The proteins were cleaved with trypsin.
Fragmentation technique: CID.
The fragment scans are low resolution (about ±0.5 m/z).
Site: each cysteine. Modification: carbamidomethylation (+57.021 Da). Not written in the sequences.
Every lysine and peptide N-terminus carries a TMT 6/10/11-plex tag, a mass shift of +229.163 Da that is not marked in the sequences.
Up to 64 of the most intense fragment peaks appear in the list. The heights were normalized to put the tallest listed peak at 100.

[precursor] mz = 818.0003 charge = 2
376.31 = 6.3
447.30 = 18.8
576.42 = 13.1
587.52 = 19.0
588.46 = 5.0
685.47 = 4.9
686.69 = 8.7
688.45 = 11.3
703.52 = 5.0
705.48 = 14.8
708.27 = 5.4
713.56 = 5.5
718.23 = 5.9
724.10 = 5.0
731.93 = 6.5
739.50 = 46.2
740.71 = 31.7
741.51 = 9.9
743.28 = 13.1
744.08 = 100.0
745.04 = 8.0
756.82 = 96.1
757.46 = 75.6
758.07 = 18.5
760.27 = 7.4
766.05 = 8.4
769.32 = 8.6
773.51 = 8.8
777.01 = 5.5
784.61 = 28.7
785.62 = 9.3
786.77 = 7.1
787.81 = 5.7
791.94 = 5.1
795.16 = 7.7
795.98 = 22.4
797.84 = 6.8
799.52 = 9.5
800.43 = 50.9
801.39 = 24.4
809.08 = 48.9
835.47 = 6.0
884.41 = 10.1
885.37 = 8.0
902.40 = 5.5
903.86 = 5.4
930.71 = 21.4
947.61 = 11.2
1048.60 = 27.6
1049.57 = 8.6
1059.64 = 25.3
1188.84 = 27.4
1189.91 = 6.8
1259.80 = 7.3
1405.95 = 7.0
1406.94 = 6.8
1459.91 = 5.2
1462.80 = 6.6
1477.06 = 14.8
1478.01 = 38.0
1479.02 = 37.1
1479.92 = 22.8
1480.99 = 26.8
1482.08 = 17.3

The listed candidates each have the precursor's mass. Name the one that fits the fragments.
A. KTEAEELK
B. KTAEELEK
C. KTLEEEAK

Chosen: C (KTLEEEAK).

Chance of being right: 0.99
Annotated peaks: 376.31 = y_1, 447.30 = y_2, 576.42 = y_3, 705.48 = y_4, 947.61 = y_6, 1048.60 = y_7, 587.52 = b_1, 930.71 = b_4, 1059.64 = b_5, 1188.84 = b_6, 1259.80 = b_7, 784.61 = b_3-NH3, 773.51 = a_3, 688.45 = b_2 or y_4-NH3, 809.08 = precursor-H2O²⁺, 588.46 = b_1 isotope, 785.62 = b_3-NH3 isotope, 1049.57 = y_7 isotope, 1189.91 = b_6 isotope